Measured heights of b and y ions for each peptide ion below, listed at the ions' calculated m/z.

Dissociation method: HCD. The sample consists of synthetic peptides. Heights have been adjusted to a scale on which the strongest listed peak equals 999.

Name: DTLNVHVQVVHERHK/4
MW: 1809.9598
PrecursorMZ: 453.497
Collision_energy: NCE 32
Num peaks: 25
147.113 414 y1+
217.082 544 b2+
285.161 32 y4++
330.166 30 b3+
353.691 229 y5++
390.206 29 b7++
403.225 116 y6++
423.571 517 y10+++
440.273 109 y3+
452.759 81 y7++
456.593 290 y11+++
494.608 839 y12+++
516.789 195 y8++
532.302 872 y13+++
555.625 25 b14+++
565.985 55 y14+++
566.323 636 y9++
569.315 325 y4+
634.852 999 y10++
684.386 322 y11++
706.374 500 y5+
741.408 322 y12++
805.443 155 y6+
1032.570 151 y8+
1131.638 43 y9+

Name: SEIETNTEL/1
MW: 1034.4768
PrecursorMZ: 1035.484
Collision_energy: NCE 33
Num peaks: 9
217.082 999 b2+
261.145 89 y2+
330.166 534 b3+
362.192 121 y3+
459.209 548 b4+
476.235 42 y4+
560.256 334 b5+
674.299 54 b6+
775.347 136 b7+

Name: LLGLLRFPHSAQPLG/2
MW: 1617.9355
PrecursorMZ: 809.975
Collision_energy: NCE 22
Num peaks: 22
189.123 13 y2+
286.176 502 y3+
397.281 32 b4+
414.235 114 y4+
510.365 17 b5+
567.843 12 b10++
572.304 40 y6+
603.361 46 b11++
666.466 85 b6+
667.391 999 b12++
696.891 77 y13++
709.363 31 y7+
772.459 510 b14++
806.416 140 y8+
813.535 162 b7+
953.484 62 y9+
1047.646 93 b9+
1109.585 31 y10+
1134.678 42 b10+
1205.715 90 b11+
1222.669 16 y11+
1333.774 368 b12+

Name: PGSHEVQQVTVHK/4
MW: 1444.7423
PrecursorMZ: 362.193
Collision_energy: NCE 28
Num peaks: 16
147.113 156 y1+
190.090 60 b4++
242.648 95 y4++
254.611 241 b5++
284.172 724 y2+
304.145 334 b6++
368.175 929 b7++
379.172 117 b4+
383.240 248 y3+
432.204 543 b8++
450.237 49 y12+++
484.288 999 y4+
508.215 175 b5+
583.356 145 y5+
607.283 233 b6+
735.342 272 b7+

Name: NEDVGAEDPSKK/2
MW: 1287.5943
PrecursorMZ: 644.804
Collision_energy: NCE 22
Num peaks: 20
147.113 103 y1+
244.093 473 b2+
275.208 13 y2+
359.120 597 b3+
458.188 472 b4+
459.293 668 y4+
465.748 66 y9++
515.210 73 b5+
523.262 302 y10++
574.320 142 y5+
586.247 92 b6+
587.783 127 y11++
703.362 149 y6+
715.289 83 b7+
774.399 114 y7+
830.316 408 b8+
831.421 999 y8+
930.489 320 y9+
1045.516 361 y10+
1142.496 70 b11+

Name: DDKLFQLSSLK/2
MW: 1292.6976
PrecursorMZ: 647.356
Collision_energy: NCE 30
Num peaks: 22
147.113 153 y1+
231.061 26 b2+
260.197 68 y2+
347.229 96 y3+
359.156 148 b3+
374.187 5 b6++
430.729 9 b7++
434.261 173 y4+
472.240 335 b4+
532.329 387 y9++
547.345 145 y5+
589.843 337 y10++
619.309 84 b5+
675.404 225 y6+
747.367 38 b6+
822.472 999 y7+
860.451 51 b7+
935.556 626 y8+
947.483 21 b8+
1034.515 36 b9+
1063.651 39 y9+
1147.599 21 b10+

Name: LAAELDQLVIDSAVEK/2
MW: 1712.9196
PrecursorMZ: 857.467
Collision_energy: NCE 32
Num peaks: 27
147.113 112 y1+
185.128 999 b2+
256.166 634 b3+
276.155 260 y2+
375.224 260 y3+
385.208 700 b4+
446.261 179 y4+
498.292 122 b5+
533.293 631 y5+
551.311 29 y10++
613.319 125 b6+
648.320 618 y6+
665.367 10 y12++
741.378 189 b7+
761.404 898 y7+
765.406 6 y14++
854.462 111 b8+
860.472 945 y8+
953.530 63 b9+
973.556 483 y9+
1101.615 265 y10+
1216.642 658 y11+
1329.726 324 y12+
1339.710 5 b13+
1458.769 107 y13+
1529.806 97 y14+
1600.843 23 y15+

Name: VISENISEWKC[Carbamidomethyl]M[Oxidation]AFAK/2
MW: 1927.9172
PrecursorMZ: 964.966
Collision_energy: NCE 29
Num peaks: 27
147.113 170 y1+
213.160 345 b2+
218.150 232 y2+
300.192 142 b3+
365.218 228 y3+
429.234 54 b4+
436.255 86 y4+
543.277 339 b5+
583.291 49 y5+
637.289 79 y10++
656.361 240 b6+
693.831 86 y11++
743.321 305 y6+
750.852 300 y12++
782.860 61 b13++
815.374 163 y13++
858.890 811 y14++
871.416 283 y7+
872.436 130 b8+
915.432 272 y15++
1057.496 420 y8+
1186.538 266 y9+
1273.570 999 y10+
1386.654 209 y11+
1500.697 164 y12+
1711.782 54 b14+
1716.772 211 y14+

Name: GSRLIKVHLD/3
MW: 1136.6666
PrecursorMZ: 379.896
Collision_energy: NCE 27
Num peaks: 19
134.045 69 y1+
145.061 8 b2+
247.129 74 y2+
264.169 7 b5++
301.162 80 b3+
306.179 16 y5++
377.750 12 b7++
384.188 74 y3+
414.246 131 b4+
446.280 999 b8++
483.256 57 y4+
497.314 15 y8++
502.822 38 b9++
527.330 88 b5+
540.830 26 y9++
611.351 96 y5+
655.425 22 b6+
724.435 4 y6+
754.493 11 b7+

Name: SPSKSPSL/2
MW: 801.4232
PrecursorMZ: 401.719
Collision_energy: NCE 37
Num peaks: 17
132.102 466 y1+
185.092 865 b2+
200.613 13 b4++
219.134 352 y2+
244.129 90 b5++
272.124 199 b3+
292.656 152 b6++
316.187 999 y3+
358.203 213 y7++
400.219 443 b4+
403.219 333 y4+
487.251 302 b5+
531.314 109 y5+
584.304 70 b6+
618.346 378 y6+
671.336 23 b7+
715.398 13 y7+

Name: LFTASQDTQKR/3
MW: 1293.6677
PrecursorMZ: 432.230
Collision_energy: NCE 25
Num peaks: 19
175.119 20 y1+
261.160 99 b2+
266.664 12 y4++
303.214 11 y2+
324.177 2 y5++
362.207 11 b3+
388.206 18 y6++
431.272 11 y3+
431.723 229 y7++
467.241 170 y8++
517.765 999 y9++
532.320 37 y4+
560.785 1 b10++
591.299 296 y10++
647.347 58 y5+
775.406 29 y6+
862.438 74 y7+
933.475 20 y8+
1034.522 1 y9+

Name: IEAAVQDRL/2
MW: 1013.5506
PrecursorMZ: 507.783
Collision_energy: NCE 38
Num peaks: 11
132.102 161 y1+
243.134 461 b2+
288.203 259 y2+
314.171 147 b3+
403.230 82 y3+
531.289 272 y4+
630.357 240 y5+
701.394 301 y6+
772.431 999 y7+
883.463 113 b8+
901.474 388 y8+

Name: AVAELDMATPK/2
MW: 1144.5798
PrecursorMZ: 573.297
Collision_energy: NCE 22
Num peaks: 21
147.113 10 y1+
171.113 493 b2+
242.150 170 b3+
244.166 184 y2+
345.213 169 y3+
371.193 144 b4+
388.205 10 y7++
416.250 36 y4+
452.726 8 y8++
484.277 62 b5+
488.244 217 y9++
537.779 47 y10++
547.291 62 y5+
599.304 21 b6+
662.318 273 y6+
730.344 23 b7+
775.402 361 y7+
801.381 67 b8+
902.429 59 b9+
904.444 250 y8+
975.482 999 y9+